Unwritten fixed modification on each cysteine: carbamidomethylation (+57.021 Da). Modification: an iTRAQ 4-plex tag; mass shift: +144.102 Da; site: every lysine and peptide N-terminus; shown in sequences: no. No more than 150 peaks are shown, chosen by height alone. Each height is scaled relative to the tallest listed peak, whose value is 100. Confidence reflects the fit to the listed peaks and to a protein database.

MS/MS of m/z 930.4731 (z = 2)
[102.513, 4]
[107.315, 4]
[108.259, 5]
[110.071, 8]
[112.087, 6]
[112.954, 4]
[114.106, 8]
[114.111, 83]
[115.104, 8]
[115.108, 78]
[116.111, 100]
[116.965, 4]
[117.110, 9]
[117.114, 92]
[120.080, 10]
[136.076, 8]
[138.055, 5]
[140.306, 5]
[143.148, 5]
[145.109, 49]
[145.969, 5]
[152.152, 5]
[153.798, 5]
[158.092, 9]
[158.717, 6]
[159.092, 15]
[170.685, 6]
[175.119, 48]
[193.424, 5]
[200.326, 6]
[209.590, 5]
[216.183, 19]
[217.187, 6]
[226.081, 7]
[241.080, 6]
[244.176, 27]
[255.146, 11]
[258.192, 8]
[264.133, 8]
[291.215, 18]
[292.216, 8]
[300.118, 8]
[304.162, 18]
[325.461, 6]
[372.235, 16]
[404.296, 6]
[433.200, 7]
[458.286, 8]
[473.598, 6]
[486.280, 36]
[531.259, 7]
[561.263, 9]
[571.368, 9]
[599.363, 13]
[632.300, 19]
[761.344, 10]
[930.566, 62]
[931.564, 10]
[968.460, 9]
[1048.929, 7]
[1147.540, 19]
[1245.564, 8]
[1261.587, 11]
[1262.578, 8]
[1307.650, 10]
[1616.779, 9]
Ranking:
1. VQNLNSWLEAQEER, very strong
Mods: only the fixed ones
Observed mass: 1858.932 Da
Order taken from the database: S6-L8
Marked peaks: y1 175.119, y2 304.162, y3 433.200, y4 561.263, y5 632.300, y6 761.344, y9 1147.540, y10 1261.587, y13 1616.779, b1 244.176, b2 372.235, b3 486.280, b4 599.363, y1-NH3 158.092, a1 216.183, a3 458.286, a4 571.368, imm R-NH3 112.087, imm W 159.092, tag ion 145.109, tag reporter 114.106, tag reporter 114.111, tag reporter 115.104, tag reporter 115.108, tag reporter 116.111, tag reporter 117.110, tag reporter 117.114, a1 13C 217.187

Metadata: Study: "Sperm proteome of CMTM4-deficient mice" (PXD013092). organism=Mus musculus. Conditions of this sample: material: sperm; itraq mix: Cmtm4 knockout and wild type. Proteins were proteolysed with trypsin. The data come from Q Exactive.